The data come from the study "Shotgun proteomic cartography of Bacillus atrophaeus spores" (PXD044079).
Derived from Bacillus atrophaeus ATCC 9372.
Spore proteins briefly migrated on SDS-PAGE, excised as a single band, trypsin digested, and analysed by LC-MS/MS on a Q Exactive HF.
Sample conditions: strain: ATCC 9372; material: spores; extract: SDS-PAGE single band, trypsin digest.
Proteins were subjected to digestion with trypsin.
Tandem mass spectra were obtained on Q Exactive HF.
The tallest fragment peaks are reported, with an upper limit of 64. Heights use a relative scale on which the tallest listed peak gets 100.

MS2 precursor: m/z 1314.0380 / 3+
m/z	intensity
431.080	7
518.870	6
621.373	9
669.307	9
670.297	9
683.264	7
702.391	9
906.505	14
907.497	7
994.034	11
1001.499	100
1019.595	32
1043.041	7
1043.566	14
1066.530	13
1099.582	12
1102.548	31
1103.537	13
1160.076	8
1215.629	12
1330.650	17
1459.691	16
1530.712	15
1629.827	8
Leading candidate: VTGHLLGVEIPNPSLISEEVIIVAEDLTPSDTAQLNR (prob. 90%)
Formula: C173H287N45O59
Calculated mass: 3939.0841 Da
Explained intensity: 68%
From protein: Phosphoenolpyruvate-protein phosphotransferase (BATR1942_04720, A0ABM5LVL8)
Location: 137-173
Precursor neutral mass: 3939.092 Da
Stretches of unproven order: V1-L6, G7-E9, P11-I22, P29-D31, T32-R37
Interpreted peaks:
y9 1001.50
b10 1019.60
y10 1102.55
y12 1330.65
y13 1459.69
y14 1530.71
b9 906.51
y11 1215.63
y6 702.39
b6 621.37
y15 1629.83